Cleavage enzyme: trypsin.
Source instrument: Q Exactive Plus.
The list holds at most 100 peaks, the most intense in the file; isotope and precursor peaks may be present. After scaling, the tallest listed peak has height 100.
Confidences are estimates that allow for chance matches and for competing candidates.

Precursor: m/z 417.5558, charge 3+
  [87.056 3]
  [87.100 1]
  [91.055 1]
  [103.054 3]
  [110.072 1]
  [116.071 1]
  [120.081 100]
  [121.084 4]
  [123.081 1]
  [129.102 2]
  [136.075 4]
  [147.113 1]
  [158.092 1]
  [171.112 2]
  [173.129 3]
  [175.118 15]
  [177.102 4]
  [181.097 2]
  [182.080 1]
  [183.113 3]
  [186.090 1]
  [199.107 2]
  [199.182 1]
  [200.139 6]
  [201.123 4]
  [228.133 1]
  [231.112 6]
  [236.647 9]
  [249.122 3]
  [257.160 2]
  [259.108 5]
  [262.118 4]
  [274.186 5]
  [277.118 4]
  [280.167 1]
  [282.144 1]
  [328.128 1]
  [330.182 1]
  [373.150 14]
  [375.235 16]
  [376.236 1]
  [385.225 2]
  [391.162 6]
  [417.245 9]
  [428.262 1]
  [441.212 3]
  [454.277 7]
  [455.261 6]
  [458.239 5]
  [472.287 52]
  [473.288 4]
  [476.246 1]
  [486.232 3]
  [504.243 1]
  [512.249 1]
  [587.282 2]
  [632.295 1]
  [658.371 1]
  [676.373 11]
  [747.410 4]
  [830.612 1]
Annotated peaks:
m/z 175.118: y(1)
m/z 274.186: y(2)
m/z 375.235: y(3)
m/z 472.287: y(4)
m/z 236.647: y(4) 2+
m/z 676.373: y(6)
m/z 747.410: y(7)
m/z 277.118: b(2)
m/z 391.162: b(3)
m/z 504.243: b(4)
m/z 632.295: b(6)
m/z 158.092: y(1)-NH3
m/z 257.160: y(2)-NH3
m/z 454.277: y(4)-H2O
m/z 455.261: y(4)-NH3
m/z 228.133: y(4)-NH3 2+
m/z 658.371: y(6)-H2O
m/z 330.182: y(6)-NH3 2+
m/z 259.108: b(2)-H2O
m/z 373.150: b(3)-H2O
m/z 486.232: b(4)-H2O
m/z 249.122: a(2)
m/z 476.246: a(4)
m/z 171.112: internal PT-CO
m/z 173.129: internal TV-CO
m/z 181.097: internal PT-H2O
m/z 183.113: internal TV-H2O
m/z 199.107: internal PT
m/z 201.123: internal TV
m/z 262.118: internal FN
m/z 87.056: imm. N
m/z 120.081: imm. F
m/z 121.084: imm. F 13C
m/z 376.236: y(3) 13C
m/z 473.288: y(4) 13C
ID: EFNIAGFPTVR [99%]
Mods: none
Matched intensity: 83%
Bonds covered: 9 of 10
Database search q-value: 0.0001
Precursor neutral mass: 1249.646 Da